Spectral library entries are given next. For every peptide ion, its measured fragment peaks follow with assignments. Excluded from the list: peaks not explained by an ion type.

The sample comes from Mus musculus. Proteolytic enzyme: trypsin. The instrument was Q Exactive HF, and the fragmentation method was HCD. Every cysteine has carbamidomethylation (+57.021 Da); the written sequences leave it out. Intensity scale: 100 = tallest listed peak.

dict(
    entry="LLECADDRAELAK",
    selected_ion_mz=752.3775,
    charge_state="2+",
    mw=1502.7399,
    peak_list={147.113: (49, "y1"), 199.181: (100, "a2"), 200.140: (11, "y2-H2O"), 201.124: (4, "y2-NH3"), 218.150: (44, "y2"), 227.176: (60, "b2"), 243.134: (6, "LE internal"), 272.070: (6, "EC-H2O internal"), 290.081: (6, "EC internal"), 331.234: (22, "y3"), 356.218: (15, "b3"), 522.743: (4, "b9++"), 531.313: (5, "y5"), 574.772: (24, "y10++"), 587.264: (19, "b10++"), 630.289: (18, "y11-H2O++"), 639.294: (60, "y11++"), 643.806: (4, "b11++"), 687.415: (26, "y6"), 695.836: (37, "y12++"), 743.371: (9, "p-H2O++"), 802.442: (32, "y7"), 817.340: (4, "b7"), 917.469: (22, "y8"), 973.440: (5, "b8"), 988.507: (28, "y9"), 1044.473: (6, "b9"), 1130.528: (4, "y10-H2O"), 1145.528: (6, "a10"), 1148.539: (50, "y10"), 1173.522: (53, "b10"), 1258.613: (7, "a11"), 1259.578: (20, "y11-H2O"), 1277.581: (66, "y11"), 1286.606: (36, "b11"), 1329.651: (13, "a12"), 1357.643: (44, "b12"), 1390.665: (7, "y12")}
)
Confidence in the match: 99%